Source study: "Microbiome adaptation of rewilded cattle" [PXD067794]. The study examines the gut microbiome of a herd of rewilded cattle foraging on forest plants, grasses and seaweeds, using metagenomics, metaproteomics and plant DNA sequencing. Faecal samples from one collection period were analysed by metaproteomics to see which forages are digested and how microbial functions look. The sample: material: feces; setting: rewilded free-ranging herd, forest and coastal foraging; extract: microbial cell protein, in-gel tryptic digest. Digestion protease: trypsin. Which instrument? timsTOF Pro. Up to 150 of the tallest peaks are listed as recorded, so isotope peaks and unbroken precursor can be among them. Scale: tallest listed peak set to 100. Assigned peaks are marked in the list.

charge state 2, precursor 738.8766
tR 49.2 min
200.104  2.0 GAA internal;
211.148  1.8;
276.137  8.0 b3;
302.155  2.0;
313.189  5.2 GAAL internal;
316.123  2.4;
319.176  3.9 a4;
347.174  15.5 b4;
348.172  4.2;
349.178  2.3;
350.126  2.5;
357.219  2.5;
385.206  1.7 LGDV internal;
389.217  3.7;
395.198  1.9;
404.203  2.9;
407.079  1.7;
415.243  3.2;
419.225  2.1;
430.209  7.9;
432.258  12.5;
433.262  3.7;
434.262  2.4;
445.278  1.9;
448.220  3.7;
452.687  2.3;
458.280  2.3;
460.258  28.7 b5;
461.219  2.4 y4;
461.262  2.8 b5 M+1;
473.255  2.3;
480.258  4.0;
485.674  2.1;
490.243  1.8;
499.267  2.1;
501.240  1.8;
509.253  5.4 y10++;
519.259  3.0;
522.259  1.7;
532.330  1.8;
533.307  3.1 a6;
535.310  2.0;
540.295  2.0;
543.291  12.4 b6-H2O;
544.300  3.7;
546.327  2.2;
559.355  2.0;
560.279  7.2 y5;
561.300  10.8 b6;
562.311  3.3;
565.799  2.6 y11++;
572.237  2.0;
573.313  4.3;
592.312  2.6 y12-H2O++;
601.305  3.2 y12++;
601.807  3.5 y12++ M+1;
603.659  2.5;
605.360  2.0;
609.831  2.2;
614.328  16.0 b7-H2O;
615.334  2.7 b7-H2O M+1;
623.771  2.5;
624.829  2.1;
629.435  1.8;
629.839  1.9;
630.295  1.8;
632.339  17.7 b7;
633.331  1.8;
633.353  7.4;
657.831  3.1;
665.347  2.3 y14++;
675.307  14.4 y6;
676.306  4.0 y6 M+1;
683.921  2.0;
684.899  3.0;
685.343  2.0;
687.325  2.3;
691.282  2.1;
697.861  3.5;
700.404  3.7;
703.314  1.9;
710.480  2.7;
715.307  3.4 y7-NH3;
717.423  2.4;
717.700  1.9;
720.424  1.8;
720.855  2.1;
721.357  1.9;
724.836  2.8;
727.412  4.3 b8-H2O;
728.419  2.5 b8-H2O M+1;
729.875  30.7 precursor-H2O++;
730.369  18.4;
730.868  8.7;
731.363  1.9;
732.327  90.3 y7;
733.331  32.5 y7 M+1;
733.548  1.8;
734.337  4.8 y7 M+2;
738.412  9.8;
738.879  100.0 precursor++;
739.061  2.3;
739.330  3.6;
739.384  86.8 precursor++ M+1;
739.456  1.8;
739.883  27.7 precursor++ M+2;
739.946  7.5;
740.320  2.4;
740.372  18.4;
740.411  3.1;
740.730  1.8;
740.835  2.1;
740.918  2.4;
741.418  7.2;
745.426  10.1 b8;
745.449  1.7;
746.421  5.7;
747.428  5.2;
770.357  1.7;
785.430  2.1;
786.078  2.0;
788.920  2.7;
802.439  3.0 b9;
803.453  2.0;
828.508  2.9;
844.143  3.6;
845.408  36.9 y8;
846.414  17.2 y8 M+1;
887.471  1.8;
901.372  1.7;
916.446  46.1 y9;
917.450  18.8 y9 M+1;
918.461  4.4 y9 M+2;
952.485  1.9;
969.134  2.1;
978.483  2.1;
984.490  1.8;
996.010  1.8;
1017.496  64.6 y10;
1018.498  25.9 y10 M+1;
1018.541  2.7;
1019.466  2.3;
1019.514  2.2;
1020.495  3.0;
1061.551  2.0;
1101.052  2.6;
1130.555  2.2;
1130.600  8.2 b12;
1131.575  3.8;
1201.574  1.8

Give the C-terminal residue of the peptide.
Arginine (R)

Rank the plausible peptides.
  FGAALTALGDVNGDR | 99%

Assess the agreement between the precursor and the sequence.
The calculated m/z is 738.8757, so the error is +1.2 ppm.

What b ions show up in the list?
b3, b4, b5, b6, b7, b8, b9 and b12.

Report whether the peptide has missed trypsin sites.
Count: 0.